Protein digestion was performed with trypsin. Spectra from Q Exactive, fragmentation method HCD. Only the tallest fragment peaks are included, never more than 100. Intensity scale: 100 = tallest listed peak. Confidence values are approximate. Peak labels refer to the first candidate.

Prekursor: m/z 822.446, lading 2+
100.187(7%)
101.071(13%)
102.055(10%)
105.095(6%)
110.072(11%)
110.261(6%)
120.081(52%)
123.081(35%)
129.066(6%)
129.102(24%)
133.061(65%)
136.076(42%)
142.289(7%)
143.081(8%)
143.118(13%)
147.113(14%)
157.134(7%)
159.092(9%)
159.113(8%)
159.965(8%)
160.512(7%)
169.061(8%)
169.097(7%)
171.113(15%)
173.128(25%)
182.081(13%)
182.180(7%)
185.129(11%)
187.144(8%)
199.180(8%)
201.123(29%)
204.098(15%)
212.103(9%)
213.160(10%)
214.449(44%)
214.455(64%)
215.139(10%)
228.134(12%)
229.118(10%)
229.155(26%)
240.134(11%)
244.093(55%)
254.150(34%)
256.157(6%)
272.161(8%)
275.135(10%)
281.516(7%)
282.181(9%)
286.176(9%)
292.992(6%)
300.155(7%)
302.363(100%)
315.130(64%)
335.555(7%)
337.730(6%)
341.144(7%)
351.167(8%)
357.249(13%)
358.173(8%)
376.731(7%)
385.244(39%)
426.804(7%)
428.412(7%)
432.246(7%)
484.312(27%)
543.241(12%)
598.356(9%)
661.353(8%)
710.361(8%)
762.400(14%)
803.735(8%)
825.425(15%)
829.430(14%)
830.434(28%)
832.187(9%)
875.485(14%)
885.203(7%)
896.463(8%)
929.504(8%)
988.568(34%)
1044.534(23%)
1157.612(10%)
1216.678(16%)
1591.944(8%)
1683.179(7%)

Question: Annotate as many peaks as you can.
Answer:
  101.071 imm(Q)
  129.102 y1-18
  147.113 y1
  244.093 b2
  315.130 b3
  432.246 y4
  543.241 b5
  661.353 y6
  762.400 y7
  875.485 y8
  988.568 y9
  1216.678 y11

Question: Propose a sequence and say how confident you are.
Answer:
1) DQALDIILTTQGLDK - 0.99

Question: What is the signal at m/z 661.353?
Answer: m/z: 661.353 | Ion: y6 | Description: the last 6 residues (TQGLDK), charge 1+

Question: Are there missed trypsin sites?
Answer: The peptide contains none.